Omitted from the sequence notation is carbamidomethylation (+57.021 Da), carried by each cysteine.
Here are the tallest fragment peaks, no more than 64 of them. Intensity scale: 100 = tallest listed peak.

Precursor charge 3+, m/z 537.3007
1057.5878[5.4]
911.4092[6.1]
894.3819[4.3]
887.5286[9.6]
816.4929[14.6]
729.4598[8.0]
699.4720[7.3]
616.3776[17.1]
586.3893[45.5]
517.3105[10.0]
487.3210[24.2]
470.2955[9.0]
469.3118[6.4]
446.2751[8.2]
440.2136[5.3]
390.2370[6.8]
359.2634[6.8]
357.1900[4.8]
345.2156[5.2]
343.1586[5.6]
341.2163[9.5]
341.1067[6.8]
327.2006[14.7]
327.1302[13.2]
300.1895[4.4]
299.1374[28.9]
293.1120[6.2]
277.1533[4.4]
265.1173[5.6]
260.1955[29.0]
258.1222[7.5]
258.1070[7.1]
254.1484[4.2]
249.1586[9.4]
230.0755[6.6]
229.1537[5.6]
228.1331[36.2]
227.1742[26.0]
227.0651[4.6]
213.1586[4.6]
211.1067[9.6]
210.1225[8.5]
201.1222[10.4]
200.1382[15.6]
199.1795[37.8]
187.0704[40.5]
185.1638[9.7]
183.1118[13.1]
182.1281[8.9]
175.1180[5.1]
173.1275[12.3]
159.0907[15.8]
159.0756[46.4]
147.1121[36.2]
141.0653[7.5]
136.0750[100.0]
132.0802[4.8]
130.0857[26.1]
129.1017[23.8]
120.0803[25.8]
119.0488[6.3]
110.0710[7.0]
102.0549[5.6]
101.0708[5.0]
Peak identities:
Q immonium: 101.0708
E immonium: 102.0549
y1-18: 129.1017
y1-17: 130.0857
Y immonium: 136.0750
y1: 147.1121
a2: 199.1795
b2: 227.1742
y2: 260.1955
internal NLV: 327.2006
internal LVQ: 341.2163
internal DNL: 343.1586
y3: 359.2634
b3: 390.2370
internal LYY: 440.2136
y4-18: 469.3118
y4-17: 470.2955
y4: 487.3210
y5: 586.3893
y6: 699.4720
b7-17: 894.3819
b7: 911.4092
y9: 1057.5878
Peptide call: LLYYEDNLVQVIK
Match confidence: 0.99
Lower-ranked matches: none in contention
Theoretical neutral mass: 1608.8763 Da; Error: +2.5 ppm; Explained intensity: 48%; Bonds covered: 9 of 12

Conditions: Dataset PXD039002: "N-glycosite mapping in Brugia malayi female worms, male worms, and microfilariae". Sample source (organism): Brugia malayi. Enzyme: trypsin. Mass spectrometer: Q Exactive. Fragmentation method: HCD.